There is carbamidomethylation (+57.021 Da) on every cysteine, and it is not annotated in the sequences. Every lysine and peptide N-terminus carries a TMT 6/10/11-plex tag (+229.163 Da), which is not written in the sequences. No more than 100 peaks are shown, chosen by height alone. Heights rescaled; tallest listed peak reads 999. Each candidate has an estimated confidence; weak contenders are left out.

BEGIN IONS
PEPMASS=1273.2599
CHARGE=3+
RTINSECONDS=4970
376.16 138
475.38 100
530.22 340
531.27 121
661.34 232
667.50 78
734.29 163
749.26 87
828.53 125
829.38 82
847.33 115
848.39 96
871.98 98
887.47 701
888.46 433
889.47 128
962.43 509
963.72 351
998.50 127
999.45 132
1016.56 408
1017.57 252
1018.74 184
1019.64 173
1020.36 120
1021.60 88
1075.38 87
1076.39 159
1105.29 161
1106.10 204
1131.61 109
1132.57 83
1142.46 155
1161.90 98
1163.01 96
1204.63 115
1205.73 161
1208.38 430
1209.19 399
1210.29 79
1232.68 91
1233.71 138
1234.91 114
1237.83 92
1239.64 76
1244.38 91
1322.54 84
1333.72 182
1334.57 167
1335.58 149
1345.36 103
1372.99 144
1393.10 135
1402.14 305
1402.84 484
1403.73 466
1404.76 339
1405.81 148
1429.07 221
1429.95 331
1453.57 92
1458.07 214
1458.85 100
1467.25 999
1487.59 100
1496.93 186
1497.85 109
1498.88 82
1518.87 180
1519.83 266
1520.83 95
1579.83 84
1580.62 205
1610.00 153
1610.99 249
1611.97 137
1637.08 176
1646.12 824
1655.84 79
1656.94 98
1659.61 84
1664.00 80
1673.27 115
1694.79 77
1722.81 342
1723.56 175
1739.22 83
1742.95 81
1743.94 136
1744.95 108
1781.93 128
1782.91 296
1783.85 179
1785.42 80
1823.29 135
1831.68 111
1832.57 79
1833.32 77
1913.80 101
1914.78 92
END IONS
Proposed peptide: NADGFIDLEEYIGDMYSHDGNTDEPEWVK, 99%
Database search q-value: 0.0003
Protein match: Calumenin (CALU, O43852)
Neutral mass: 3816.758 Da
Stretches of unproven order: N1-D3, G4-F5, Y11-I12, M15-S17, H18-D19, G20-N21, P25-E26
Peak assignments:
376.16,y1
475.38,y2
530.22,b3
531.27,b3 isotope
661.34,y3
667.50,b10++
734.29,b5
828.53,y12++
847.33,b6
871.98,y13++ or y20+++
887.47,y5
888.46,y5 isotope
962.43,b7
998.50,y6-H2O
999.45,y6-NH3
1016.56,y6
1017.57,y6 isotope
1075.38,b8
1076.39,y16++
1105.29,y17++
1131.61,y7
1132.57,y7 isotope
1204.63,b9
1208.38,b19++
1232.68,y8
1333.72,b10
1334.57,b10 isotope
1429.07,y22++
1655.84,y12
1656.94,y12 isotope
1781.93,b14

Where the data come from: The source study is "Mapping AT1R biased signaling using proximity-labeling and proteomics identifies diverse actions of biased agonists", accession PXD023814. Sample organism: Homo sapiens. Conditions of this sample: material: cells (streptavidin-enriched proximity-labeled proteins); genotype: doxycycline-inducible AT1R-APEX overexpression; extract: biotin-streptavidin enrichment; method: TMT multiplexed labeling, Orbitrap. The digesting enzyme was trypsin. These are CID spectra. Expect fragment mass errors of up to 0.5 m/z.